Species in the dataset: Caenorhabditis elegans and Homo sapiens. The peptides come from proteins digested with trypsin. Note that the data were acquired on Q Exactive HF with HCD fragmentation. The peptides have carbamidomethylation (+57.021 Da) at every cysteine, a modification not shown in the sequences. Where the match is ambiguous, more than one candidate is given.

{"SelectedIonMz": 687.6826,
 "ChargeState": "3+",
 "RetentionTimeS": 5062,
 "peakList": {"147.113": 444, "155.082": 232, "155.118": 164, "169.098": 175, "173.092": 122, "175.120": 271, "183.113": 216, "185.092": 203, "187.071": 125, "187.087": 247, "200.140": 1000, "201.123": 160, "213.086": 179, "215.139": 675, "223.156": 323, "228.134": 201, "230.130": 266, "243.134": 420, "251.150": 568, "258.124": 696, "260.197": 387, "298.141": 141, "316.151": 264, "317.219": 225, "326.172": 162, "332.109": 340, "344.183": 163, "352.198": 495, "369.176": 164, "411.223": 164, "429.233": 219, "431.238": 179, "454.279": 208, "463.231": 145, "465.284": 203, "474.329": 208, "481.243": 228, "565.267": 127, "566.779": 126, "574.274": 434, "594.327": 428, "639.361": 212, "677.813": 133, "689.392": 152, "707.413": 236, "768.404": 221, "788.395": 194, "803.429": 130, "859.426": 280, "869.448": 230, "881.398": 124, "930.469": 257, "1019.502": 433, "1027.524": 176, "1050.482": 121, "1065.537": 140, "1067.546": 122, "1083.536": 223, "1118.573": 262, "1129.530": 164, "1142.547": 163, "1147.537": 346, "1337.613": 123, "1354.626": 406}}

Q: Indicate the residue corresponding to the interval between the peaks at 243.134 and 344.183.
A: The interval measures 101.049 and matches threonine (T), residue mass 101.048.

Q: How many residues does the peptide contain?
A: Residue count: 19.

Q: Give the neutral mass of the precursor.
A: From (m/z − 1.00728) × 3 we get 2060.026 Da.

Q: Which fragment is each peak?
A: 147.113 y1 +K, 260.197 y2 +L, 317.219 y3 +G, 454.279 y4 +H, 639.361 y6 +NA, 768.404 y7 +E, 869.448 y8 +T, 1027.524 y10 +GT, 1142.547 y11 +N(deam), 1354.626 y13 +PD, 677.813 y13^2, 859.426 y16^2 +IHL, 243.134 b2 +IE, 344.183 b3 +T, 594.327 b5 +IH, 707.413 b6 +L, 1337.613 y13-17, 326.172 b3-18, 689.392 b6-18, 215.139 a2, 352.198 internal-TIH, 463.231 internal-HLPD, 465.284 internal-TIHL, 481.243 internal-ETIH

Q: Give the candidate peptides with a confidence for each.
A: IETIHLPDN(deam)GTTENAHGLK [98%]

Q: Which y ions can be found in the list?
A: y1, y2, y3, y4, y6, y7, y8, y10, y11, y13 and y16.

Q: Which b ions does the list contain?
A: b2, b3, b5 and b6.

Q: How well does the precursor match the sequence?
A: From the calculated m/z, 687.6798, an error of +4.1 ppm follows.

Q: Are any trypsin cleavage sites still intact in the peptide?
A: No site was missed.